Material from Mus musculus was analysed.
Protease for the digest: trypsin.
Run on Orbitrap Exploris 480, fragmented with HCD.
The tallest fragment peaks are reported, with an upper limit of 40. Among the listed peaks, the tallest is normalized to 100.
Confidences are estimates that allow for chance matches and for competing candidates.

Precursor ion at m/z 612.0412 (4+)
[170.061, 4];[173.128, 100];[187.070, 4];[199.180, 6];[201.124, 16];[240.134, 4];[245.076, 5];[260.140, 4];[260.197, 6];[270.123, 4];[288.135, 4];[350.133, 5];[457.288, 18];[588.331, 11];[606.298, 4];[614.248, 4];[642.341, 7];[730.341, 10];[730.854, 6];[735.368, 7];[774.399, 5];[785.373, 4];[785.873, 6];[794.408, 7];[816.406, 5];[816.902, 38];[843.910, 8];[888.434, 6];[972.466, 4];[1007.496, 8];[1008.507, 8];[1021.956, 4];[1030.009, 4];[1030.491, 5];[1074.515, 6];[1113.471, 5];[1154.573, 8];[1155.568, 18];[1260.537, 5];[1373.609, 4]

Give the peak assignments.
- y4+, 457.29
- y5+, 588.33
- y7+, 774.40
- y8+, 888.43
- y9+, 1074.52
- y10++, 606.30
- y12++, 730.34
- y14++, 843.91
- y16++, 972.47
- b2+, 288.14
- y13-H2O++, 785.37
- y13-NH3++, 785.87
- b2-H2O+, 270.12
- a2+, 260.14

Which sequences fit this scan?
WTVDEQVQFTHWNADMPGRK [firm, 99%]

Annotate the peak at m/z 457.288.
The signal at m/z 457.288 is annotated y4+: the last 4 residues (PGRK), charge 1+.